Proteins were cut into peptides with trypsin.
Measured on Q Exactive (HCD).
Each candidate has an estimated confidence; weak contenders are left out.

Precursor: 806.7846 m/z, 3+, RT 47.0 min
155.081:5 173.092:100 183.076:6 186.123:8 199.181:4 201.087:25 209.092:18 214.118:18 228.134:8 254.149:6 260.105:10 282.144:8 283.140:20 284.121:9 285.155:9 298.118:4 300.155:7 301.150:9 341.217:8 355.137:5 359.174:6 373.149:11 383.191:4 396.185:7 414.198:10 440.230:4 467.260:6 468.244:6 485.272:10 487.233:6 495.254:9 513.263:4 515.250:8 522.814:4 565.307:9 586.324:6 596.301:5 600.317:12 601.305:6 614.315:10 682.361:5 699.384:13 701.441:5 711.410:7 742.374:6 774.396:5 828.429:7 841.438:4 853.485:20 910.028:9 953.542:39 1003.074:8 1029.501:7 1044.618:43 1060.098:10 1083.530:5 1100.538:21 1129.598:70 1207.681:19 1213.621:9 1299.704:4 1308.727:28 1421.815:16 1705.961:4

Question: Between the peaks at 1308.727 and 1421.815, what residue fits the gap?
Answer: The step is 113.088; leucine or isoleucine (L/I) has residue mass 113.084 and matches it.

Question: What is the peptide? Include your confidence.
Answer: EAVNVSLGNLLTYPFVREGLVK 99%

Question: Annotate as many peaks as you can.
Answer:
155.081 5 unassigned
173.092 100 a2
183.076 6 b2-H2O
186.123 8 internal VN-CO
199.181 4 unassigned
201.087 25 b2
209.092 18 unassigned
214.118 18 internal VN
228.134 8 internal NL
254.149 6 unassigned
260.105 10 unassigned
282.144 8 b3-H2O
283.140 20 internal NVS-H2O
284.121 9 unassigned
285.155 9 internal AVN
298.118 4 unassigned
300.155 7 b3
301.150 9 internal NVS
341.217 8 internal NLL
355.137 5 unassigned
359.174 6 unassigned
373.149 11 unassigned
383.191 4 unassigned
396.185 7 b4-H2O
414.198 10 b4
440.230 4 unassigned
467.260 6 unassigned
468.244 6 unassigned
485.272 10 a5
487.233 6 unassigned
495.254 9 b5-H2O
513.263 4 b5
515.250 8 unassigned
522.814 4 y9²⁺
565.307 9 unassigned
586.324 6 unassigned
596.301 5 unassigned
600.317 12 unassigned
601.305 6 unassigned
614.315 10 unassigned
682.361 5 unassigned
699.384 13 unassigned
701.441 5 unassigned
711.410 7 y12²⁺
742.374 6 unassigned
774.396 5 unassigned
828.429 7 unassigned
841.438 4 unassigned
853.485 20 y15²⁺
910.028 9 y16²⁺
953.542 39 y17²⁺
1003.074 8 y18²⁺
1029.501 7 unassigned
1044.618 43 y9
1060.098 10 y19²⁺
1083.530 5 unassigned
1100.538 21 unassigned
1129.598 70 unassigned
1207.681 19 y10
1213.621 9 unassigned
1299.704 4 unassigned
1308.727 28 y11
1421.815 16 y12
1705.961 4 y15

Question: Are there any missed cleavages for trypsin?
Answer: The sequence shows 1: after R17.

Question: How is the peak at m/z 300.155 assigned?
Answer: The identity of the m/z 300.155 peak is b3: the first 3 residues (EAV), charge 1+.

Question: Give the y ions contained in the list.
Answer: y9, y10, y11, y12, y15, y16, y17, y18 and y19.

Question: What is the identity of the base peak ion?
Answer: At m/z 173.092 the ion is a2, which denotes the first 2 residues (EA), charge 1+, minus CO.